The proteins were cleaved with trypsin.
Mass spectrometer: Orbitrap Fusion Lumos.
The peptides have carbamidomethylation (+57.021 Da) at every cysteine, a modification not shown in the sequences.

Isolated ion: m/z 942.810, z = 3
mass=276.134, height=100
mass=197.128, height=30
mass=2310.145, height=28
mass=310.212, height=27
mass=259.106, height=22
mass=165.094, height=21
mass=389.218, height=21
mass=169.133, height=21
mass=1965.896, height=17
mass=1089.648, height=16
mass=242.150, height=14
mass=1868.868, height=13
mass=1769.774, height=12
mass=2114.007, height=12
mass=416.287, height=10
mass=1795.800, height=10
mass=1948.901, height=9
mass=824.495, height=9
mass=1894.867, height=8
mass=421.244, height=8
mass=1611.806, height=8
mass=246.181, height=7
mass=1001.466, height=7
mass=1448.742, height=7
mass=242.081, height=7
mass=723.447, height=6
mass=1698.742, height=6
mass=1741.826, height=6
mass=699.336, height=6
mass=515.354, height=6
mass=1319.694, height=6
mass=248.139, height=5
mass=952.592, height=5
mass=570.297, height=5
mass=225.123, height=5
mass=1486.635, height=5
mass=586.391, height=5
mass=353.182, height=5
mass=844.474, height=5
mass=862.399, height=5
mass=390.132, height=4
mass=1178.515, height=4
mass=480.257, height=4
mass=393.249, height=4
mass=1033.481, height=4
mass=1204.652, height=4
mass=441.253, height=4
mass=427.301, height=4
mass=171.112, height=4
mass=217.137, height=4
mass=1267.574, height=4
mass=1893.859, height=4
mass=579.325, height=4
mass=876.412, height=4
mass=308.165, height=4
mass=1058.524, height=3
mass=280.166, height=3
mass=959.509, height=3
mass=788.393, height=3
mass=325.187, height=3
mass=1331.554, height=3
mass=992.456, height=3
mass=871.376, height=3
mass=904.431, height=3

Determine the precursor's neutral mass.
Using (m/z − 1.00728) × 3, the mass is 2825.408 Da.

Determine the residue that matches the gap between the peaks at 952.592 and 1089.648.
Gap of 137.056 observed, consistent with residue mass 137.059 for histidine (H).

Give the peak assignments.
* 246.18 = y2
* 416.29 = y4
* 515.35 = y5
* 586.39 = y6
* 723.45 = y7
* 824.50 = y8
* 952.59 = y9
* 1089.65 = y10
* 1319.69 = y12
* 1448.74 = y13
* 1611.81 = y14
* 2114.01 = y18
* 2310.15 = y20
* 276.13 = b2
* 389.22 = b3
* 992.46 = y17-NH3 2+
* 259.11 = b2-NH3
* 248.14 = a2
* 169.13 = internal PV-CO
* 171.11 = internal AV
* 197.13 = internal PV
* 242.15 = internal QL
* 310.21 = internal PVL
* 325.19 = internal QPV
* 390.13 = internal MEE
* 441.25 = internal PVLM
* 570.30 = internal PVLME
* 699.34 = internal PVLMEE

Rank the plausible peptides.
FQLQPVLMEEYEDDHKTHAVAVVK
Posterior probability: 0.99

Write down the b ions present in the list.
b2 and b3.